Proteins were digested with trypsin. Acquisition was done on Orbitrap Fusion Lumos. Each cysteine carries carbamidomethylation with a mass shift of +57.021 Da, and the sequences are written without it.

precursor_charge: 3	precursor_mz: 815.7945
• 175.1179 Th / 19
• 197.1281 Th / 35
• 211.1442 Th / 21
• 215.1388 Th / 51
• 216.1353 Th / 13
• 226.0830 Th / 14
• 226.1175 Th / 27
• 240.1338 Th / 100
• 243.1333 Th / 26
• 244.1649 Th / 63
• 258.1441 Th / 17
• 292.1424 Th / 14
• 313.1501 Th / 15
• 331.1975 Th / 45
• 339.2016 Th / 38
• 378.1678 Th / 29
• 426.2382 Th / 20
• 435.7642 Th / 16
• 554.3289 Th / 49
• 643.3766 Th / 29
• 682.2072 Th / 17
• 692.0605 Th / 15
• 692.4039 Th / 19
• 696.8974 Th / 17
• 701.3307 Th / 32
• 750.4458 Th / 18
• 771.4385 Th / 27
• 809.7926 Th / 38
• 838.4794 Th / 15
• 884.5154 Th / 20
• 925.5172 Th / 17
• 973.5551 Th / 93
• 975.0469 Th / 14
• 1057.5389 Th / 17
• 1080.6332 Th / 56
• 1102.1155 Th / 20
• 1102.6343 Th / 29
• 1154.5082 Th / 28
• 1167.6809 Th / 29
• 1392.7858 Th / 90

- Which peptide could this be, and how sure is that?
  ELEKPIQSKPQSPVIQAAAVSPK
Confidence in the match: very strong, 99%

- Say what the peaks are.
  {"197.13": "internal PV", "211.14": "internal PI", "215.14": "a2", "216.14": "internal SK", "226.12": "internal PQ", "240.13": "internal EK-18", "243.13": "b2", "244.16": "y2", "258.14": "internal EK", "313.15": "internal PQS", "331.20": "y3", "339.20": "internal PIQ", "554.33": "y6-18", "643.38": "y7", "692.40": "b6-18", "696.90": "y14^2", "771.44": "y8", "809.79": "parent-18^3", "838.48": "b7", "884.52": "y9", "925.52": "b8", "973.56": "y19^2", "1080.63": "y11", "1102.12": "y21^2", "1167.68": "y12", "1392.79": "y14"}

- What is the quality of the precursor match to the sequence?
  From the calculated m/z, 815.7952, an error of -0.9 ppm follows.

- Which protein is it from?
  Brefeldin A-inhibited guanine nucleotide-exchange protein 2 (ARFGEF2, Q9Y6D5), residues 207 to 229.